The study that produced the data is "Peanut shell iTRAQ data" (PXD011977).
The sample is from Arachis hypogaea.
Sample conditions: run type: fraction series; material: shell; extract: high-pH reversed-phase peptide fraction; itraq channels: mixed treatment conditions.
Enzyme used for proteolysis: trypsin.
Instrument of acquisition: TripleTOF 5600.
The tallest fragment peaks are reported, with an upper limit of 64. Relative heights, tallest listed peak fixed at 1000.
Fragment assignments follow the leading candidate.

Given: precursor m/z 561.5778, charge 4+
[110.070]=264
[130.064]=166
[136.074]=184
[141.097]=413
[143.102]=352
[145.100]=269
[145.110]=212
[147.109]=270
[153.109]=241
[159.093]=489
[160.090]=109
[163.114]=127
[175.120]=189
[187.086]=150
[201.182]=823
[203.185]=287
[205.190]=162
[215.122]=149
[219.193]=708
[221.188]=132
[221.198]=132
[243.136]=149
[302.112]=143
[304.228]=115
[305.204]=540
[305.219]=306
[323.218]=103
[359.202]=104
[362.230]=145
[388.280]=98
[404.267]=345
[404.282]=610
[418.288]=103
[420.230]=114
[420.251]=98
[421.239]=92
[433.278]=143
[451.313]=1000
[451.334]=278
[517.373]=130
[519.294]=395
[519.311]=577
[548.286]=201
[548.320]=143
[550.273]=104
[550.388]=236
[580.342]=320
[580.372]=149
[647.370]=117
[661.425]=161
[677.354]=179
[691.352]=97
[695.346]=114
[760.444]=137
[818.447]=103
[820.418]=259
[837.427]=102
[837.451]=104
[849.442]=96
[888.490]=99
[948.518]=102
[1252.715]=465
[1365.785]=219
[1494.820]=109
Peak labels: 451.313 (y1), 404.282 (b1), 519.311 (b2), 159.093 (imm(W)), 1252.715 (b5), 820.418 (b4), 550.388 (y2), 1365.785 (b6), 661.425 (y3-NH3), 1494.820 (b7), 888.490 (b10-NH3²⁺), 849.442 (internal DWDK[iTRAQ8plex])
Top hit: [iTRAQ8plex]-VDWDK[iTRAQ8plex]LEAQVK[iTRAQ8plex]
Reliability: highly likely, 90%
Lower-ranked matches: none
Precursor error: -12.0 ppm | Share of listed intensity explained: 29% | Stretches of unproven order: W3-D4, A8-Q9